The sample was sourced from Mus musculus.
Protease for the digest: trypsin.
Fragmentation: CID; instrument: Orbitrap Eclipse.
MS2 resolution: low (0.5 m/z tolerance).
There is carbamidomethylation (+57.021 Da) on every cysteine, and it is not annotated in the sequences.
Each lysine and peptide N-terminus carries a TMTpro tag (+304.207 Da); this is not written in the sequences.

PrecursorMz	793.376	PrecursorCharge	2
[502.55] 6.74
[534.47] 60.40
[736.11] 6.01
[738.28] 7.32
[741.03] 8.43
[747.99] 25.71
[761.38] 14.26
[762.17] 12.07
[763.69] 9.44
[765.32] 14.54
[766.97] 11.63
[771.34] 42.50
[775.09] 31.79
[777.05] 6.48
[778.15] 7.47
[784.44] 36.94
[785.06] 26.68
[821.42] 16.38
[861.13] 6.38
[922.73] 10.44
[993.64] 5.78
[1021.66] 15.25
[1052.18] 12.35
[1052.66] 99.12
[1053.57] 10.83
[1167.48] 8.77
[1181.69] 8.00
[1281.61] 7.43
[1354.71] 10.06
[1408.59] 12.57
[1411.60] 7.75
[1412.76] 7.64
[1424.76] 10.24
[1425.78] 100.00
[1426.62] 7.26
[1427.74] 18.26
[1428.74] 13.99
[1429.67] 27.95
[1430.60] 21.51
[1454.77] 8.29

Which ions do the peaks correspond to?
765.32 -> y6, 1052.66 -> y9, 1167.48 -> y10, 534.47 -> b2, 821.42 -> b5, 922.73 -> b6, 1021.66 -> b7, 1181.69 -> b8, 1411.60 -> b10, 993.64 -> a7, 784.44 -> p-H2O++, 1053.57 -> y9 13C, 1412.76 -> b10 13C

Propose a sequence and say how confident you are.
1. NDGTETVCTER [99%]

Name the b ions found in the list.
b2, b5, b6, b7, b8 and b10.

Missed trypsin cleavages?
Count: 0.

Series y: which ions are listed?
y6, y9 and y10.